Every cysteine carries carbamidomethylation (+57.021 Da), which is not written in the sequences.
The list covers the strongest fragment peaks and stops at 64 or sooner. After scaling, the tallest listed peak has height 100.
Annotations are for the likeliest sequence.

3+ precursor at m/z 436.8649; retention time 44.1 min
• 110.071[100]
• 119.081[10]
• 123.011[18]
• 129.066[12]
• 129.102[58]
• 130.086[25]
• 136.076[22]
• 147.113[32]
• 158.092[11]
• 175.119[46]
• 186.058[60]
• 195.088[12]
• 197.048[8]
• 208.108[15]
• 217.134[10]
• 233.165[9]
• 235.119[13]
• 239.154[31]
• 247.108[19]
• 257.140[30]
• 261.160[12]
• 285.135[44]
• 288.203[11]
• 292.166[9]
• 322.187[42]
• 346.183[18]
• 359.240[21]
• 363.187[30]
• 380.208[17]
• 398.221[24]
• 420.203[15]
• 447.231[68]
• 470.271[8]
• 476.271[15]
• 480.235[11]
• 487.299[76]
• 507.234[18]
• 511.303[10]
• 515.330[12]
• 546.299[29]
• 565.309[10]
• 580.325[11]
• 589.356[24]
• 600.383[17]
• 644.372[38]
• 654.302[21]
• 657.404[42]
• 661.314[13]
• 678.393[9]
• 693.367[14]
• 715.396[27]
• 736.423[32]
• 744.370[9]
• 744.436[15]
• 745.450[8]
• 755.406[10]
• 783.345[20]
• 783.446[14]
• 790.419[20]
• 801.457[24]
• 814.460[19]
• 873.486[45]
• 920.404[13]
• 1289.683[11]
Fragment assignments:
Imm-H: 110.071
Imm-Y: 136.076
y(1)-NH3: 158.092
y(1): 175.119
y(4): 420.203
y(5): 507.234
y(6): 654.302
y(7): 783.345
y(8): 920.404
Top candidate: QYPHEFSGGMR - 99%
Elemental formula: C57H81N17O17S
Error: +0.9 ppm
Bonds covered: 6 of 10
Neutral mass: 1307.573 Da
Residues whose order the peaks leave open: Q1-P3, G8-M10
Likely also present: AGSGIQALR/2 at m/z 436.75, with b(2) 129.066, y(2) 288.203, y(3) 359.240, y(4) 487.299, y(5) 600.383, y(6) 657.404, y(7) 744.436, y(8) 801.457

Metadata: The enzyme used for digestion was trypsin. Acquisition was done on Orbitrap Exploris 480.